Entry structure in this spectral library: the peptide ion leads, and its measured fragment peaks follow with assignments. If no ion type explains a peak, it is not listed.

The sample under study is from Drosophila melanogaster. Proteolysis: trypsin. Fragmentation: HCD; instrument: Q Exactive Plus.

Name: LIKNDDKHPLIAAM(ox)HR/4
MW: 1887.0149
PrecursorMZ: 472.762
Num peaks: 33
175.119 51 y_1
183.150 38 int(PL-CO)
199.181 100 a_2
211.144 32 int(PL)
227.176 22 b_2
242.186 11 int(IK)
265.629 14 y_4^2
312.178 30 y_2
324.229 11 int(PLI)
357.688 15 y_6^2
395.215 21 y_3-CH4SO
430.760 16 y_8-CH4SO^2
456.762 21 parent-CH4SO^4
457.013 13 parent-CH4SO^4 13C
459.214 28 y_3
462.758 64 y_8^2
466.253 17 y_4-CH4SO
468.509 14 parent-NH3^4
511.927 22 y_13^3
530.250 44 y_4
531.288 37 b_9^2
537.289 56 y_5-CH4SO
554.623 54 y_14^3
584.342 11 b_5
587.833 34 b_10^2
592.312 13 y_15^3
601.289 73 y_5
650.376 24 y_6-CH4SO
714.371 59 y_6
767.380 12 y_13^2
827.458 18 b_7
860.509 13 y_8-CH4SO
924.512 12 y_8
Confidence: secure

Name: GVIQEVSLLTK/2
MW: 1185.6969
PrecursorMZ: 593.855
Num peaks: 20
84.045 5 E-H2O immonium
84.081 13 K-NH3 immonium
86.097 100 L/I immonium
101.071 4 Q immonium
102.055 3 E immonium
129.102 30 a_2
130.087 4 y_1-NH3
147.113 9 y_1
157.097 6 b_2
248.160 5 y_2
270.181 5 b_3
361.244 3 y_3
450.263 6 y_8-H2O^2
459.268 3 y_8^2
561.363 6 y_5
660.429 8 y_6
789.472 17 y_7
900.502 7 y_8-NH3
917.531 13 y_8
1030.611 5 y_9
Confidence: secure

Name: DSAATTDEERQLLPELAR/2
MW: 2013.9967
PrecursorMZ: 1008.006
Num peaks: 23
157.108 3 y_1-H2O
175.119 31 y_1
227.103 5 int(PE)
230.114 3 int(SAA)
274.102 3 b_3
340.186 6 int(LPE)
359.240 12 y_3
548.335 18 y_9^2
568.309 7 y_5-NH3
585.336 25 y_5
612.858 19 y_10^2
677.378 65 y_11^2
681.394 3 y_6-NH3
698.418 6 y_6
726.380 4 y_12-NH3^2
734.892 4 y_12^2
898.471 4 y_16-NH3^2
906.980 5 y_16^2
950.492 100 y_17^2
999.001 36 parent-H2O^2
1430.677 19 b_13
1656.779 7 b_15
1840.891 10 b_17
Confidence: secure

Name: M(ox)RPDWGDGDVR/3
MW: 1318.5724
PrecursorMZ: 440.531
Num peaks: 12
112.087 7 R-NH3 immonium
159.092 56 W immonium
175.119 37 y_1
274.187 100 y_2
389.215 6 y_3
446.235 44 y_4
452.226 21 b_4-CH4SO
516.224 48 b_4
561.264 33 y_5
600.274 7 y_6-H2O
618.286 46 y_6
702.303 9 b_5
Confidence: secure

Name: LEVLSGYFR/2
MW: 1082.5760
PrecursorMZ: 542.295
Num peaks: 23
84.045 13 E-H2O immonium
86.097 100 L/I immonium
102.055 5 E immonium
112.087 2 R-NH3 immonium
120.081 26 F immonium
136.076 18 Y immonium
173.128 4 int(LS-CO)
175.119 12 y_1
183.113 2 int(LS-H2O)
185.165 8 int(VL-CO)
201.123 6 int(LS)
213.160 6 int(VL)
215.139 30 a_2
229.118 2 int(EV)
243.134 50 b_2
322.188 2 y_2
324.191 2 b_3-H2O
342.202 12 b_3
629.304 28 y_5
742.389 27 y_6
841.457 29 y_7
952.489 2 y_8-H2O
970.502 5 y_8
Confidence: secure

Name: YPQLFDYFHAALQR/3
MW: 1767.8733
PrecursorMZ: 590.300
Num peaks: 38
136.076 93 Y immonium
175.119 26 y_1
198.124 10 int(PQ-CO)
214.155 12 int(QL-CO)
226.119 57 int(PQ)
233.129 28 a_2
233.165 5 int(LF-CO)
242.150 11 int(QL)
261.124 19 b_2
261.160 4 int(LF)
263.103 6 int(FD)
303.177 7 y_2
339.203 19 int(PQL)
348.201 49 y_6^2
376.187 8 int(LFD)
389.182 11 b_3
416.263 11 y_3
421.734 12 y_7^2
426.166 8 int(FDY)
487.299 47 y_4
503.267 32 y_8^2
535.944 100 y_13^3
558.336 85 y_5
560.781 27 y_9^2
601.298 9 int(PQLFD)
634.315 59 y_10^2
690.857 68 y_11^2
695.395 59 y_6
745.880 24 y_12-H2O^2
746.376 48 y_12-NH3^2
754.885 20 y_12^2
764.361 12 b_6
803.412 21 y_13^2
842.465 25 y_7
1005.530 14 y_8
1120.552 20 y_9
1267.625 16 y_10
1380.714 5 y_11
Confidence: secure